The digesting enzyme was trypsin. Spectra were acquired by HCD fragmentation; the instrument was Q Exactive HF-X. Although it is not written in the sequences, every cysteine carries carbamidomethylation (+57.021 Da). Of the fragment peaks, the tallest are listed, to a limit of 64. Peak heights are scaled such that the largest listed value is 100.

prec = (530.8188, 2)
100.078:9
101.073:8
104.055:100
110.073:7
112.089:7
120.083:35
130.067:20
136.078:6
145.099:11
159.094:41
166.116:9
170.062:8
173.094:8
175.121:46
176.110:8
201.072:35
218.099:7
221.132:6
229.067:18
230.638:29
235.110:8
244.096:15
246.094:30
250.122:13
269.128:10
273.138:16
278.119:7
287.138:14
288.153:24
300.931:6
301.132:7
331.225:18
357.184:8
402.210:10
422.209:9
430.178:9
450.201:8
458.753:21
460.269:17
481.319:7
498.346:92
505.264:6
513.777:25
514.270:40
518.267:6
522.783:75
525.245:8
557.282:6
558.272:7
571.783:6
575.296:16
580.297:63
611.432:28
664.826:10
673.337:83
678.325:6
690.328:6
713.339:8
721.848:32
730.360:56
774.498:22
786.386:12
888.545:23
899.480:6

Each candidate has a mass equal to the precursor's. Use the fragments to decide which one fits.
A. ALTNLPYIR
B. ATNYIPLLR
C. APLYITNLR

Answer: B

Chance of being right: 99%
Fragment ions:
y4 498.346
y1 175.121
y5 611.432
y7 888.545
y6 774.498
b3 287.138
a2 145.099
b3-H2O 269.128
a4 422.209
b2 173.094
b4 450.201
Imm-R-NH3 112.089
y4-NH3 481.319
Imm-Y 136.078